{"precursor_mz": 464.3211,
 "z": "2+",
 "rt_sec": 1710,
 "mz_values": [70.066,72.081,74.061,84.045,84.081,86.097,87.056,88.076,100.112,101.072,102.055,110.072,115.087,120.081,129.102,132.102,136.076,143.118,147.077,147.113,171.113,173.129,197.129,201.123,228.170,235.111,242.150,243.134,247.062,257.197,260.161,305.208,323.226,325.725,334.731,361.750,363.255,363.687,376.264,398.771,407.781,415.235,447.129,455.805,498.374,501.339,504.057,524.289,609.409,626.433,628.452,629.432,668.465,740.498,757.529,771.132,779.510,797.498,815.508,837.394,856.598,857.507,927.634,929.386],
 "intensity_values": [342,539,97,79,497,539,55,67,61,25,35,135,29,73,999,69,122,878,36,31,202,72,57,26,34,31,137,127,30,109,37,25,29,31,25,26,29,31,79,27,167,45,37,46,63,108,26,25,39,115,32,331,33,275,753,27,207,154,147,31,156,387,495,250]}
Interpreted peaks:
132.10 y(1) +L
260.16 y(2) +Q
501.34 y(4) +KL
629.43 y(5) +K
757.53 y(6) +K
856.60 y(7) +V
171.11 b(2) +AV
398.77 b(7)^2+
242.15 y(2)-18
243.13 y(2)-17
740.50 y(6)-17
779.51 b(7)-17
143.12 a(2)
455.81 p-17^2+
927.63 p
228.17 int(VK)
257.20 int(KK)
498.37 int(KKKL)
72.08 immonium V
84.05 immonium Q-17
84.08 immonium K-17
86.10 immonium L/I
101.07 immonium Q
ID: AVKKKLQL, confident, 99%
PTMs: none; Molecular formula: C43H82N12O10; Error: -0.0 ppm; Bond coverage: 6 of 7; Precursor neutral mass: 926.628 Da; Order taken from the database: K5-L6

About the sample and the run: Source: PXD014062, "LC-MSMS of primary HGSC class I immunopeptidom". Species: Homo sapiens. Conditions of this sample: material: ovarian tumor tissue; clinical group: high-grade serous ovarian carcinoma; extract: MHC class I immunoprecipitated peptides (W6/32). No digest: the peptides were measured without adding a protease. Instrument = Q Exactive HF.